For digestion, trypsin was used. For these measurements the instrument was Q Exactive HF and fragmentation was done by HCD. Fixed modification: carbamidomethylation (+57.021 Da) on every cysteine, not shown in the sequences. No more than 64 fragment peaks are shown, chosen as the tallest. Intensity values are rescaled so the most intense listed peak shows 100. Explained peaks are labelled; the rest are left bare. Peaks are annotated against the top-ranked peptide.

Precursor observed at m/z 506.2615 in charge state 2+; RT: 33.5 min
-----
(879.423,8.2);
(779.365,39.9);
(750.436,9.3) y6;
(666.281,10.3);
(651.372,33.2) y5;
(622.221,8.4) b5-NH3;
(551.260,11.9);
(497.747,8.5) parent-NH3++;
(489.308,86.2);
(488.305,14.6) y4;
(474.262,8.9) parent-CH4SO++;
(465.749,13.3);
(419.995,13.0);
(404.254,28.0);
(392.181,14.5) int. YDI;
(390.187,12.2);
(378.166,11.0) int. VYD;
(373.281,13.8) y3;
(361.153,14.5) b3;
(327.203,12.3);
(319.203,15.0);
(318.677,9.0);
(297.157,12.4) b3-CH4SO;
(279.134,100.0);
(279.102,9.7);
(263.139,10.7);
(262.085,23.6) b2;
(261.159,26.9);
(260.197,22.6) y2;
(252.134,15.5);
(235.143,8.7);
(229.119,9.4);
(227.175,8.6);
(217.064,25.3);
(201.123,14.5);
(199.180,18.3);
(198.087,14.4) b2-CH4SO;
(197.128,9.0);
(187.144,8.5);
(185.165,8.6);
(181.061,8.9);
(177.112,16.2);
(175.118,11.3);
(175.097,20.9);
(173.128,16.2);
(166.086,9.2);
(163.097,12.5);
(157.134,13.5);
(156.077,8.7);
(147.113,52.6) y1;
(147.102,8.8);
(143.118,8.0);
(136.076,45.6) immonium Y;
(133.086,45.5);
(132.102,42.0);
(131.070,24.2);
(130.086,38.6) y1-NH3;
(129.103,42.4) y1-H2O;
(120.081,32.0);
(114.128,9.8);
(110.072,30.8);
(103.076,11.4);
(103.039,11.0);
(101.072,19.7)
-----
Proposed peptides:
1. M(ox)NVYDIIK (0.99)
PTMs: oxidation on M1
Calculated monoisotopic mass: 1010.5107 Da
Bonds covered: 6 of 7
Residues the ladder does not order: M1-N2